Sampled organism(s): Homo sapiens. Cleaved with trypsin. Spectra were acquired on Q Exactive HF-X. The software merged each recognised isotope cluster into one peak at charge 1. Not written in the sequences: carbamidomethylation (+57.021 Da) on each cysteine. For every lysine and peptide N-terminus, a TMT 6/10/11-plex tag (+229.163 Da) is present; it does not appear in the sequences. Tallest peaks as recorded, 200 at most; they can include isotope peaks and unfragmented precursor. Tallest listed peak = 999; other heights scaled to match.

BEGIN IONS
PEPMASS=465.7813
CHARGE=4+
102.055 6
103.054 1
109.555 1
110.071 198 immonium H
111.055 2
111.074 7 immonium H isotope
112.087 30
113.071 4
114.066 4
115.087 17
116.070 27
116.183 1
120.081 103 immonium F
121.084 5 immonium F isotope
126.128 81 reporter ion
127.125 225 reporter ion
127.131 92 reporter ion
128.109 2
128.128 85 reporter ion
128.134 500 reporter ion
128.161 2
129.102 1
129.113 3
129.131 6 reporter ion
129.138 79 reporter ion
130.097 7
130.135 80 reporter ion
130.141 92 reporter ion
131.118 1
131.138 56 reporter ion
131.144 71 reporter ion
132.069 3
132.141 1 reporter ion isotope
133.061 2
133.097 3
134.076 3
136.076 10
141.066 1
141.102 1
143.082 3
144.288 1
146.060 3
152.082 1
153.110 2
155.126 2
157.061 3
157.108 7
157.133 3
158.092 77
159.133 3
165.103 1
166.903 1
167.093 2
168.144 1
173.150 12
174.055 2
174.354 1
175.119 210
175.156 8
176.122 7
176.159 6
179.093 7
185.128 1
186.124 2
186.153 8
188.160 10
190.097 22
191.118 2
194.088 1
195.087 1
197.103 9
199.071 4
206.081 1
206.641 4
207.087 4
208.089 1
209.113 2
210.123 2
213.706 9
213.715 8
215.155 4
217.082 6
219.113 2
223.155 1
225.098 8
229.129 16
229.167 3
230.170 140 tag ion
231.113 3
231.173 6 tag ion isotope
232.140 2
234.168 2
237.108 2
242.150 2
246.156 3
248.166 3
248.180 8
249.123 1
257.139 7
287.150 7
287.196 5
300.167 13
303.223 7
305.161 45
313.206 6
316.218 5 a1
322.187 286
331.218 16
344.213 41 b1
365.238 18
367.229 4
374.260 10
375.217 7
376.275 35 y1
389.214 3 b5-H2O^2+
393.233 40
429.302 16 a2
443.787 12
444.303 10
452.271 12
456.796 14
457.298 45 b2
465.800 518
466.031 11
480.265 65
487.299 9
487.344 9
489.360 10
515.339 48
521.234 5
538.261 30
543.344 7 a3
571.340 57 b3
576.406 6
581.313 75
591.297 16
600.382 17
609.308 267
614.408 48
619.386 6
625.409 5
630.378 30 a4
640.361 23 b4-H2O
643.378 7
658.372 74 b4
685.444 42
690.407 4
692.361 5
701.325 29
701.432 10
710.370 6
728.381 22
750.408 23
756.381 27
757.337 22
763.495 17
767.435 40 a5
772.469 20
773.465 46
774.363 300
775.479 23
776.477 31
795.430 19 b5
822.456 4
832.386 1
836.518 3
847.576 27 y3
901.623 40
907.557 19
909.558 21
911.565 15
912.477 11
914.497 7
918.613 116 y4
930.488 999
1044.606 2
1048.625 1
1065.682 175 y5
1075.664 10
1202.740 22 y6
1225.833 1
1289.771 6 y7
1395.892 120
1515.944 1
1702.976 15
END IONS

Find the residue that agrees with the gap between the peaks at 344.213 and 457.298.
Gap: 113.085 | Match: leucine or isoleucine (L/I) | Residue mass: 113.084

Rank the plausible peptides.
NINSHFANKK, probability 99%

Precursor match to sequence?
The calculated value is m/z 465.7819, and the resulting error is -1.3 ppm.